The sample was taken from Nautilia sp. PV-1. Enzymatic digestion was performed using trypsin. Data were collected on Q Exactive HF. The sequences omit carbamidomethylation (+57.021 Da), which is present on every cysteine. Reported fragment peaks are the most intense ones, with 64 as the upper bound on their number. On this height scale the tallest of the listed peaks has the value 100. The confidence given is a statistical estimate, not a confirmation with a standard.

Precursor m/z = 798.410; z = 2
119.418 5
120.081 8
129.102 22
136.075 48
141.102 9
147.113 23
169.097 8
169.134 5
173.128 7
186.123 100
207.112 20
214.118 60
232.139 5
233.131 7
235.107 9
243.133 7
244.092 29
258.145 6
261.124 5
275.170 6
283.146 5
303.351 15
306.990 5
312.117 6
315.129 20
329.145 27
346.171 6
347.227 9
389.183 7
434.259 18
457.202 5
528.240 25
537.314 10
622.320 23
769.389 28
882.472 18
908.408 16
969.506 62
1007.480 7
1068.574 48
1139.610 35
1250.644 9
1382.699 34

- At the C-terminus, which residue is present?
  Lysine, K.

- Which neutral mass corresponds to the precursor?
  1594.805 Da, which is the difference m/z − 1.00728 multiplied by 2.

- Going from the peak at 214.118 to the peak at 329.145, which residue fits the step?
  A difference of 115.027 is observed; it matches aspartate (D), residue mass 115.027.

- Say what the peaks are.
  147.113	y1
347.227	y3
434.259	y4
622.320	y6
769.389	y7
882.472	y8
969.506	y9
1068.574	y10
1139.610	y11
1382.699	y13
214.118	b2
329.145	b3
457.202	b4
528.240	b5
129.102	y1-H2O
1250.644	y12-NH3
312.117	b3-NH3
186.123	a2
244.092	internal-DQ
258.145	internal-AVS
315.129	internal-DQA
120.081	imm(F)

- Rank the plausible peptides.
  {"NVDQAVSLFGMSTVK": "near certain, 99%"}

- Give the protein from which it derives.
  HDOD domain-containing protein (NAMH_1260, B9L5L5, Nautilia profundicola), residues 67 to 81.

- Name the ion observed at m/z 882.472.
  m/z 882.472 represents y8, namely the last 8 residues (LFGMSTVK), charge 1+.